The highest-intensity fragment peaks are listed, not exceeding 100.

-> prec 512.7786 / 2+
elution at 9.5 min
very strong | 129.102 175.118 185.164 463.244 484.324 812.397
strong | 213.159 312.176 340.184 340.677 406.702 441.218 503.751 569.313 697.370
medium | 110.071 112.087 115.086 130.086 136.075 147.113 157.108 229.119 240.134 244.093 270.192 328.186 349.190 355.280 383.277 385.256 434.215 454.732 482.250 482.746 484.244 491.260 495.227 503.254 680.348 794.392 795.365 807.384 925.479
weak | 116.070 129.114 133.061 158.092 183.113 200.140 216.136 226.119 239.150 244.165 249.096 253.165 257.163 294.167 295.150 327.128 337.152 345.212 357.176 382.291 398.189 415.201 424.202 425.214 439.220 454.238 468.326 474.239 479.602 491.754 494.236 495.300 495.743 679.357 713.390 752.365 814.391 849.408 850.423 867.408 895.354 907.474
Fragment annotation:
  175.118 y1 +R
  312.176 y2 +H
  441.218 y3 +E
  569.313 y4 +K
  697.370 y5 +Q
  349.190 y5++
  812.397 y6 +D
  406.702 y6++
  925.479 y7 +L
  463.244 y7++
  213.159 b2 +VL
  328.186 b3 +D
  157.108 y1-H2O
  158.092 y1-NH3
  294.167 y2-H2O
  295.150 y2-NH3
  679.357 y5-H2O
  680.348 y5-NH3
  340.184 y5-H2O++
  340.677 y5-NH3++
  794.392 y6-H2O
  795.365 y6-NH3
  398.189 y6-NH3++
  907.474 y7-H2O
  454.238 y7-H2O++
  454.732 y7-NH3++
  439.220 b4-NH3
  185.164 a2
  229.119 int LD
  244.093 int DQ
  357.176 int LDQ
  110.071 immonium H
  112.087 immonium R-NH3
  129.114 immonium R
First choice: VLDQKEHR (prob. 0.99)
Mods: none; Mass error: -3.4 ppm; Matched intensity: 65%; Order not fixed by the main ion series: none

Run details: The sample derives from Homo sapiens. The sample: strain: A549; material: cell lysate immunoprecipitate; genotype: FGFR3 overexpression; extract: anti-FLAG immunoprecipitation. The protease used was trypsin. Peptides were fragmented with HCD and the spectra were recorded on Orbitrap Exploris 480.